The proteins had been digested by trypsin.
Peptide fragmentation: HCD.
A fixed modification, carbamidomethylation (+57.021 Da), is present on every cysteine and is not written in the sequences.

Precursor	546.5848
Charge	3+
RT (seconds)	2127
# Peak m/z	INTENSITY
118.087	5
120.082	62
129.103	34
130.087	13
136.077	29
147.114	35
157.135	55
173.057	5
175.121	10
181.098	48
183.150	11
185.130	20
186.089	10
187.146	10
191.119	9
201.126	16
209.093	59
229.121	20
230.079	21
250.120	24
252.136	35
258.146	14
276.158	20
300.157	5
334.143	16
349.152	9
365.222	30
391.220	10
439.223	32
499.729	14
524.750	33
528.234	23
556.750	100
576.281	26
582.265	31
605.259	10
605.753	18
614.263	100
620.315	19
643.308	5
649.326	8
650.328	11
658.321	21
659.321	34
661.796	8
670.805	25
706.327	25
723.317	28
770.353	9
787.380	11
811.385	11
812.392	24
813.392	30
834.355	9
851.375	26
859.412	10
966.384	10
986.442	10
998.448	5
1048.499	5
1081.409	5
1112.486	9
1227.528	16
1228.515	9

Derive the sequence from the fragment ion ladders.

In neutral form, the 3+ precursor at m/z 546.5848 has a mass of 1636.733 Da.

Start at 19.018 (water plus a proton) and follow the y series from the C-terminus:
y1 147.114: +128.096 = K
y2 276.158: +129.044 = E
y3 439.223: +163.065 = Y
y4 576.281: +137.058 = H
y5 723.317: +147.036 = M(+15.99)
y6 851.375: +128.058 = Q
y7 998.448: +147.073 = F
y? 1112.486: +114.038 = perhaps N, or G + G
y? 1227.528: +115.042 = D
What remains between the final y ion and the whole peptide (MH+)? 410.21 = an open gap

Combined: (410.21 Da)D(114.038 Da)FQM(ox)HYEK. These steps give only the mass of each gap.

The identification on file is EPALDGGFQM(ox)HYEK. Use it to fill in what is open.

EPAL weighs 410.217, for the gap of 410.21.
GG weighs 114.043, for the gap of 114.038.
The whole peptide comes to 1636.719 Da, against 1636.733 measured.

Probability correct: 0.99
Ion assignments:
immonium F: 120.082
y1-H2O: 129.103
y1-NH3: 130.087
immonium Y: 136.077
y1: 147.114
int. AL-CO: 157.135
int. DG: 173.057
int. AL: 185.130
int. LD-CO: 201.126
b2-H2O: 209.093
int. LD: 229.121
int. DGG: 230.079
y2-H2O: 258.146
y2: 276.158
int. ALD: 300.157
y3: 439.223
y7++: 499.729
y9-CH4SO++: 524.750
y8++: 528.234
y9++: 556.750
y4: 576.281
y10-CH4SO++: 582.265
y10-H2O++: 605.259
y10-NH3++: 605.753
y10++: 614.263
y5-CH4SO: 659.321
y11-H2O++: 661.796
y11++: 670.805
y12++: 706.327
y5: 723.317
b8: 787.380
y6-NH3: 834.355
y6: 851.375
y7: 998.448
y9-CH4SO: 1048.499
y9: 1112.486
y10: 1227.528